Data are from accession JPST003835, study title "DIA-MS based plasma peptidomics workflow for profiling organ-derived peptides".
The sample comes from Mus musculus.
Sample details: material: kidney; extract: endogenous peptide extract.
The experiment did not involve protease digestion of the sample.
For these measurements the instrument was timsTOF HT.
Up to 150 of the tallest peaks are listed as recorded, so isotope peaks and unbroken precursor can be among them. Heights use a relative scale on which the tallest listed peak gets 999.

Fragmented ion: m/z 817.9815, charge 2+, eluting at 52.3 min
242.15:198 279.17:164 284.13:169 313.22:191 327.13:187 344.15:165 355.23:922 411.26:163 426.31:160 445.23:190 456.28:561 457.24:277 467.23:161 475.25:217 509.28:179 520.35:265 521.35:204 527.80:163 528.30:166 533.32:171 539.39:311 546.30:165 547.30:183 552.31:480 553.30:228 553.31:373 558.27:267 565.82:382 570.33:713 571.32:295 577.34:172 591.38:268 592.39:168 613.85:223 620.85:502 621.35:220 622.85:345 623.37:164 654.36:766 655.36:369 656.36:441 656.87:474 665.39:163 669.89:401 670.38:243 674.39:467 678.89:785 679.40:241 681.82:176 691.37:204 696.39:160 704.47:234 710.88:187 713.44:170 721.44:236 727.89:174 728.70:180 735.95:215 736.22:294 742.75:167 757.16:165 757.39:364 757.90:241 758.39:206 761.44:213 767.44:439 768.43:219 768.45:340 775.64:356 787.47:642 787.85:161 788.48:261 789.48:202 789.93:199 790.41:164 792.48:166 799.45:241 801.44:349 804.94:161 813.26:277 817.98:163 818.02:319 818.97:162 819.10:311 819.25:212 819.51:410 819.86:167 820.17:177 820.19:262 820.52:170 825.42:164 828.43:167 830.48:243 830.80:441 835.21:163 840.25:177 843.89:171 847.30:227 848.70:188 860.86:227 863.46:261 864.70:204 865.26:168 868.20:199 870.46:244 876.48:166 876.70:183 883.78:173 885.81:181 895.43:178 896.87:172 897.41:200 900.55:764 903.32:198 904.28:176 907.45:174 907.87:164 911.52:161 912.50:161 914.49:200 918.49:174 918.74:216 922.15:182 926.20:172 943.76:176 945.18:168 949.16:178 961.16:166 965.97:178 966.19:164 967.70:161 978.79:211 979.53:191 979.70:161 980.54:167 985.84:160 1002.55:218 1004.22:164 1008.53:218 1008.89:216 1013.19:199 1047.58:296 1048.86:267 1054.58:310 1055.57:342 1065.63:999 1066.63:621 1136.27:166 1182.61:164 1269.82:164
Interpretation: LLQTNPTYLAKLIF, probability 99%
Formula: C79H127N17O20 | Theoretical neutral mass: 1633.9443 Da | Bond coverage: 9 of 13 | Measured neutral mass: 1633.948 Da | Order not fixed by the main ion series: L2-Q3, P6-T7, K11-L12, I13-F14
Peak annotations: 1065.63 y9, 355.23 b3, 678.89 b12++, 570.33 b5, 1066.63 y9 isotope, 456.28 b4, 552.31 b5-H2O, 669.89 b12-H2O++, 571.32 b5 isotope, 591.38 y5, 520.35 y4, 670.38 b12-NH3++, 679.40 b12++ isotope, 704.47 y6, 553.30 b5-NH3, 613.85 b11-NH3++, 768.43 b7, 475.25 internal-PTYL, 761.44 y13++, 313.22 internal-LAK, 533.32 y9++, 592.39 y5 isotope, 279.17 y2, 817.98 prec++, 426.31 internal-LAKL, 696.39 y12-NH3++